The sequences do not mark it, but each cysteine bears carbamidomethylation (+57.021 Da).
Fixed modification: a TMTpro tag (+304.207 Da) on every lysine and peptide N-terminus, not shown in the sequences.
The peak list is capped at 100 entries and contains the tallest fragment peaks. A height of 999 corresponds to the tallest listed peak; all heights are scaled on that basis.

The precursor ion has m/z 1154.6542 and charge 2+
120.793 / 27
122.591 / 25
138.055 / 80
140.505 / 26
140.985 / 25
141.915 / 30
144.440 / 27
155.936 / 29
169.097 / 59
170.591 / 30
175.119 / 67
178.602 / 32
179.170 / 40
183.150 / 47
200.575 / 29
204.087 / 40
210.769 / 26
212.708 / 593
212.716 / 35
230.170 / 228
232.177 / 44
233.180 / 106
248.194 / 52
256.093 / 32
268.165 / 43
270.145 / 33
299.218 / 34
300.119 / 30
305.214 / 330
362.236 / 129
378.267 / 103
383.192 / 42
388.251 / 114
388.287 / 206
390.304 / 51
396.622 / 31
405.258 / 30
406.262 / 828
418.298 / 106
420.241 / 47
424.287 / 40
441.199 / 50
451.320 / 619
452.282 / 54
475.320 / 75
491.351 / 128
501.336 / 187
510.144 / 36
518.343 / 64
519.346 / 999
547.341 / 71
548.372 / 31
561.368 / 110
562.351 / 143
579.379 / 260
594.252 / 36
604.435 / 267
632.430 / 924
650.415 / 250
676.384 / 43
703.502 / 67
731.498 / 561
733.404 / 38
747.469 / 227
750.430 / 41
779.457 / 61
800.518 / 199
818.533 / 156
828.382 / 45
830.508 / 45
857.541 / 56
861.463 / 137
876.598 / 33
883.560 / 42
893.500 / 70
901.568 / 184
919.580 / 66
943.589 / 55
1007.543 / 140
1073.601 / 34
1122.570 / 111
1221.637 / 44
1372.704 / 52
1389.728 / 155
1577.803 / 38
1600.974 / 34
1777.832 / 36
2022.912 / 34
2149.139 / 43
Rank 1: TLLVSTPAVDNNEAQK 99%
Chemical formula: C88[13C]14H172N22[15N]4O33 | Monoisotopic mass: 2307.2931 Da | Mass error: +0.3 ppm | Matched intensity: 65% | Order taken from the database: P7-A8
Identified fragments: {"451.320": "y1", "579.379": "y2", "650.415": "y3", "779.457": "y4", "893.500": "y5", "1007.543": "y6", "1122.570": "y7", "1221.637": "y8", "1389.728": "y10", "1577.803": "y12", "406.262": "b1", "519.346": "b2", "632.430": "b3", "731.498": "b4", "818.533": "b5", "919.580": "b6", "561.368": "y2-H2O", "562.351": "y2-NH3", "1372.704": "y10-NH3", "501.336": "b2-H2O", "800.518": "b5-H2O", "901.568": "b6-H2O", "378.267": "a1", "491.351": "a2", "604.435": "a3", "703.502": "a4", "169.097": "internal PA", "268.165": "internal PAV", "270.145": "internal TPA", "383.192": "internal PAVD", "305.214": "whole tag"}

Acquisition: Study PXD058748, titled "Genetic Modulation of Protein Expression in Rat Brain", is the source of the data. The biological source of the sample is Rattus norvegicus. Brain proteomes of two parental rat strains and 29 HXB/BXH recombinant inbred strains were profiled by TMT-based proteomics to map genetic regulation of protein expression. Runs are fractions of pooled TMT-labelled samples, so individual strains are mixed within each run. Recorded for this sample: material: whole brain. Protein digestion was performed with trypsin. How were the spectra acquired? On Orbitrap Fusion, using HCD.